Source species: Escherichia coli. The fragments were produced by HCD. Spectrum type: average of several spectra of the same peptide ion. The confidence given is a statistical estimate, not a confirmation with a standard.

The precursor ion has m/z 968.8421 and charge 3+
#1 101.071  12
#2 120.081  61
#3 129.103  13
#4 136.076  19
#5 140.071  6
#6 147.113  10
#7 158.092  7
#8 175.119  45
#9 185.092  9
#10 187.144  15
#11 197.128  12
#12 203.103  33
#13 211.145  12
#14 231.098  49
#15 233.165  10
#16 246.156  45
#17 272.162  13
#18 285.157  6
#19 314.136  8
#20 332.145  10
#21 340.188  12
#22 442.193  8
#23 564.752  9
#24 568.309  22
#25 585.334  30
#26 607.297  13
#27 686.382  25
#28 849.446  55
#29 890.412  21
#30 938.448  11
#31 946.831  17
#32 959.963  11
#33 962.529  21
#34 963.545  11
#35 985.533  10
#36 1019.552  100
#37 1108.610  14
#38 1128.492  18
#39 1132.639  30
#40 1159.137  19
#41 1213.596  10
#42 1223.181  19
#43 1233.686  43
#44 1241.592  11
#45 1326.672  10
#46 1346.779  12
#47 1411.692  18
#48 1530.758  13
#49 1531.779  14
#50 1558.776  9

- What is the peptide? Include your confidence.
  TETQQTFVNGLLGFITLGIYTPLEAR plus a sodium ion in place of a proton (+21.982 Da), site not determined
Probability correct: 98%

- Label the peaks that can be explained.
  101.071 immonium Q, 120.081 immonium F, 136.076 immonium Y, 158.092 y_1-NH3, 175.119 y_1, 211.145 PL internal, 246.156 y_2, 272.162 TLG internal, 285.157 NGL internal, 340.188 PLE internal, 568.309 y_5-NH3, 585.334 y_5, 686.382 y_6, 849.446 y_7, 962.529 y_8, 963.545 y_8 13C, 1019.552 y_9, 1128.492 b_10, 1132.639 y_10, 1213.596 a_11, 1233.686 y_11, 1241.592 b_11, 1346.779 y_12, 1411.692 b_13

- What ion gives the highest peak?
  m/z 1019.552 is due to y_9, that is, the last 9 residues (GIYTPLEAR), charge 1+.

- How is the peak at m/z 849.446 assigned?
  m/z 849.446 is assigned as y_7, that is, the last 7 residues (YTPLEAR), charge 1+.

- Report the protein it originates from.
  Prophage lipoprotein Bor homolog (borD, P77330), residues 67 to 92.